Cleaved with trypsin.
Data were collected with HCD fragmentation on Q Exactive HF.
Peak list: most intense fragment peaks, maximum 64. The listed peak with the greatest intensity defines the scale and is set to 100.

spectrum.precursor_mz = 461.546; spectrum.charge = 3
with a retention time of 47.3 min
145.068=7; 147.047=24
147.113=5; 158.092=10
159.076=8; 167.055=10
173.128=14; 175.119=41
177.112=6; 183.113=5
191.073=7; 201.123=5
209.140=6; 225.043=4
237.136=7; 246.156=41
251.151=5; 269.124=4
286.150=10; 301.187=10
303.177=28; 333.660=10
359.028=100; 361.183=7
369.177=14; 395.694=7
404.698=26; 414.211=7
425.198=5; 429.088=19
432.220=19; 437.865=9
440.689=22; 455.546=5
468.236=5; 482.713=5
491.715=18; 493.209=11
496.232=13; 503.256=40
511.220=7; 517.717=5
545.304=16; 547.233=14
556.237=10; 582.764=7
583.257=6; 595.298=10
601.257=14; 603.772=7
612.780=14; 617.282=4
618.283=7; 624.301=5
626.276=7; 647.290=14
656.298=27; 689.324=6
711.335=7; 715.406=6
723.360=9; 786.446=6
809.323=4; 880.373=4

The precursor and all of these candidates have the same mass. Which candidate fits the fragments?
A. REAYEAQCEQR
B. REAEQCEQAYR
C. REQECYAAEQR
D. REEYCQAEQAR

C, sequence REQECYAAEQR. A count of matched b and y ions gives 4 for A, 3 for B, 9 for C and 7 for D.

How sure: 0.90
What each peak is: 175.119 -> y1 | 303.177 -> y2 | 432.220 -> y3 | 503.256 -> y4 | 369.177 -> y6(2+) | 286.150 -> b2 | 414.211 -> b3 | 809.323 -> b6 | 440.689 -> b7(2+) | 158.092 -> y1-NH3 | 269.124 -> b2-NH3